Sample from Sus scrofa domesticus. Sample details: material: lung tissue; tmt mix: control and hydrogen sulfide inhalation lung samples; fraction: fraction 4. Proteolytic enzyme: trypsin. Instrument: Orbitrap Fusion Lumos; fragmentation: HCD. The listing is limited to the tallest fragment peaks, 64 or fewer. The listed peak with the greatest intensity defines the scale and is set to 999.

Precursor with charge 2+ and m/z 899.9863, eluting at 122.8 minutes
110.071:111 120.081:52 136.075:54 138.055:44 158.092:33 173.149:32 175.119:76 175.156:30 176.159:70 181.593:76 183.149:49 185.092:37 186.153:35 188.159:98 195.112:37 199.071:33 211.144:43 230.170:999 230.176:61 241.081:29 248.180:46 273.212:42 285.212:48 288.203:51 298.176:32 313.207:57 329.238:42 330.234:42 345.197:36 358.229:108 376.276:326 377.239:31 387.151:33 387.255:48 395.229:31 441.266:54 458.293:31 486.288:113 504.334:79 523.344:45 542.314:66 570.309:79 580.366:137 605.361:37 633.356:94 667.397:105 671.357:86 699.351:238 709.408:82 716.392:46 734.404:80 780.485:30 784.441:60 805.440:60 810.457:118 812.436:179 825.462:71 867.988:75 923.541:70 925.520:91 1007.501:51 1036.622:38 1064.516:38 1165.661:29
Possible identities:
#1 [TMT6plex]-M[Oxidation]QEELLTEGFK[TMT6plex], probability 0.99
Mods: a TMT 6/10/11-plex tag on the N-terminus, oxidation on M1 and a TMT 6/10/11-plex tag on K11
Formula: C74[13C]8H133N15[15N]2O25S
Theoretical neutral mass: 1797.9588 Da
Share of listed intensity explained: 50%
Cleavages seen: 8 of 10
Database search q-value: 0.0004
Species: Sus scrofa
Observed mass: 1797.958 Da
Order not fixed by the main ion series: M1-E3
Peak annotations:
- y_1, 376.28
- y_2, 523.34
- y_3, 580.37
- y_4, 709.41
- y_5, 810.46
- y_6, 923.54
- y_7, 1036.62
- y_8, 1165.66
- b_2-CH4SO, 441.27
- b_3-CH4SO, 570.31
- b_4-CH4SO, 699.35
- b_5-CH4SO, 812.44
- b_6-CH4SO, 925.52
- parent-CH4SO++, 867.99
- immonium F, 120.08
- whole tag, 230.17